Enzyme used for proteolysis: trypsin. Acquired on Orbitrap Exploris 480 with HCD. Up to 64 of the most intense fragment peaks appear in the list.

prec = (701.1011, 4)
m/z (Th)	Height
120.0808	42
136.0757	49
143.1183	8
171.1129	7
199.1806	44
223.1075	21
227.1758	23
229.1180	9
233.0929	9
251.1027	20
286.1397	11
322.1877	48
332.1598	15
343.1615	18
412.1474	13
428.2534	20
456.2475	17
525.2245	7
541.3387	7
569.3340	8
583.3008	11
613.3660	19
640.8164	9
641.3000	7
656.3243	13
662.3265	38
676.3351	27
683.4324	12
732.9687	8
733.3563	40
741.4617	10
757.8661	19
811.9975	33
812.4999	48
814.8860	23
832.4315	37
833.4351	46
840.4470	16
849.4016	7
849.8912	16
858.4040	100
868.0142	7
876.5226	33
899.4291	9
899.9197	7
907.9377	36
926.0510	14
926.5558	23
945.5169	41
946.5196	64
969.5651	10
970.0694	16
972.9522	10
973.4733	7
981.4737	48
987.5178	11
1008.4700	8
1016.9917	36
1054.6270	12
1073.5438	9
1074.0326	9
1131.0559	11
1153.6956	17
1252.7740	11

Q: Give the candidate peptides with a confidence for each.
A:
1) ILEGQDLAFVSNYADEIKSDRDFR (99%)

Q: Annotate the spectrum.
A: 120.0808 Imm-F, 136.0757 Imm-Y, 199.1806 a(2), 227.1758 b(2), 229.1180 internal DL, 322.1877 y(2), 583.3008 y(9)^2+, 640.8164 y(10)^2+, 656.3243 b(6), 676.3351 y(11)^2+, 757.8661 y(12)^2+, 814.8860 y(13)^2+, 840.4470 b(8), 849.4016 y(14)-H2O^2+, 849.8912 y(14)-NH3^2+, 858.4040 y(14)^2+, 899.4291 y(15)-NH3^2+, 907.9377 y(15)^2+, 972.9522 y(16)-NH3^2+, 981.4737 y(16)^2+, 987.5178 b(9), 1008.4700 y(17)-NH3^2+, 1016.9917 y(17)^2+, 1131.0559 y(19)^2+
Likely interfering peptide: GLDGILVAPGFGER [z=2] - 171.1129 b(2), 286.1397 b(3), 343.1615 b(4), 456.2475 b(5), 569.3340 b(6), 662.3265 y(6), 832.4315 y(8), 945.5169 y(9)